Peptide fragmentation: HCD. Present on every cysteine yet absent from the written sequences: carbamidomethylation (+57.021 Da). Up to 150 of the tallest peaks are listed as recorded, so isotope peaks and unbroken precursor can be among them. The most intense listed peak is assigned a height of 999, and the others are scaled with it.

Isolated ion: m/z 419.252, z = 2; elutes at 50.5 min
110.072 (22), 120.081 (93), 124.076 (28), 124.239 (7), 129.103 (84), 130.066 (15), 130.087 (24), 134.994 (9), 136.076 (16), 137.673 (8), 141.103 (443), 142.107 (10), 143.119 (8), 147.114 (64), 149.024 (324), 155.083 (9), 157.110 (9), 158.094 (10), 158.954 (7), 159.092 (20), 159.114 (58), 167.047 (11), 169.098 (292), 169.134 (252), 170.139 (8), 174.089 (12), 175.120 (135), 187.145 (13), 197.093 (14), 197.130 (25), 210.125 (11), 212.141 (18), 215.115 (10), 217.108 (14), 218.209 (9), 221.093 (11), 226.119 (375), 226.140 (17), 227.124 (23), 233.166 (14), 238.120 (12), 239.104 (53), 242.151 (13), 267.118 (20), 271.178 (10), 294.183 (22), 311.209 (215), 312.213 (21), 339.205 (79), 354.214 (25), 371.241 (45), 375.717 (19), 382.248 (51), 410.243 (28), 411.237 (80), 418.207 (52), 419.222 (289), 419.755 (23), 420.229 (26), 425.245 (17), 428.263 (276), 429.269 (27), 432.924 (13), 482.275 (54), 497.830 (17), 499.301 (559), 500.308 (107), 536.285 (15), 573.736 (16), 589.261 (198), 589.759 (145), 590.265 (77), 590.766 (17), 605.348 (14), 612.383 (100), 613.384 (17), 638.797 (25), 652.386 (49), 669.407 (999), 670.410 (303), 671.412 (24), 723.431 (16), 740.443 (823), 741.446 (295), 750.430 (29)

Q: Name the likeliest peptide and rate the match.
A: {"PAGLAGPVR": "99%"}

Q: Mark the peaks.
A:
| m/z | ion |
|---|---|
| 141.10 | a2 |
| 142.11 | a2 13C |
| 155.08 | int(GP) |
| 157.11 | y1-H2O |
| 158.09 | y1-NH3 |
| 169.10 | b2 |
| 169.13 | int(PV-CO) |
| 170.14 | int(PV-CO) 13C |
| 175.12 | y1 |
| 197.13 | int(PV) |
| 226.12 | b3 |
| 227.12 | b3 13C |
| 242.15 | int(AGL) |
| 311.21 | a4 |
| 312.21 | a4 13C |
| 339.21 | b4 |
| 354.21 | y3-NH3 |
| 371.24 | y3 |
| 382.25 | a5 |
| 410.24 | b5 |
| 411.24 | y4-NH3 |
| 428.26 | y4 |
| 429.27 | y4 13C |
| 482.28 | y5-NH3 |
| 499.30 | y5 |
| 500.31 | y5 13C |
| 612.38 | y6 |
| 613.38 | y6 13C |
| 652.39 | y7-NH3 |
| 669.41 | y7 |
| 670.41 | y7 13C |
| 671.41 | y7 13C2 |
| 740.44 | y8 |
| 741.45 | y8 13C |

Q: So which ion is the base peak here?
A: The ion y7 accounts for m/z 669.407: the last 7 residues (GLAGPVR), charge 1+.

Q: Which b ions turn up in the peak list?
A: b2, b3, b4 and b5.

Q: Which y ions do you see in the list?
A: y1, y3, y4, y5, y6, y7 and y8.

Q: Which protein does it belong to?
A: Small nuclear ribonucleoprotein-associated proteins B and B' (SNRPB, P14678), residues 124 to 132 (shared; other genes: 1).